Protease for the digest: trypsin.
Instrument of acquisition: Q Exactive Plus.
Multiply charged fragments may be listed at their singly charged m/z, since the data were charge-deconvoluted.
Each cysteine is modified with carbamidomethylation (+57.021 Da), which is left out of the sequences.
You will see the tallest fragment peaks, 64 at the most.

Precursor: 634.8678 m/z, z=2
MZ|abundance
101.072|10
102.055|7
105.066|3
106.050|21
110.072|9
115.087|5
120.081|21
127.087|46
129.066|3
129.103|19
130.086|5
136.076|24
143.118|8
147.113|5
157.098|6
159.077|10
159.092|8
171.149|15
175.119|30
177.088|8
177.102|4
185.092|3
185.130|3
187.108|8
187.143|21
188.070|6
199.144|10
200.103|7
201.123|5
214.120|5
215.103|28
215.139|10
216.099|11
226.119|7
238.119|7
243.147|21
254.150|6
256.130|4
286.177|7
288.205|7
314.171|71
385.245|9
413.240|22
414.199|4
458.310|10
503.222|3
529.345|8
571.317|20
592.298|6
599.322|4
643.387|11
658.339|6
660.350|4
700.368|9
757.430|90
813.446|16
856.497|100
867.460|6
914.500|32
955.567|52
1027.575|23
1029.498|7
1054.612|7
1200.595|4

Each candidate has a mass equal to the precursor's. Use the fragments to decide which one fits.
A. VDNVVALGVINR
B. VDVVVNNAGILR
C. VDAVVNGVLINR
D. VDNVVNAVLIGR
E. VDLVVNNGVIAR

Choose B, VDVVVNNAGILR. The number of matched b and y ions is 2 for A, 11 for B, 2 for C, 3 for D and 3 for E.

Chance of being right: 99%
Peak assignments: 101.072 = AG-28 internal | 129.066 = AG internal | 171.149 = VV-28 internal | 175.119 = y1 | 187.108 = a2 | 199.144 = VV internal | 214.120 = VN internal | 215.103 = b2 | 286.177 = a3 | 288.205 = y2 | 314.171 = b3 | 385.245 = a4 | 413.240 = b4 | 458.310 = y4 | 529.345 = y5 | 643.387 = y6 | 757.430 = y7 | 856.497 = y8 | 955.567 = y9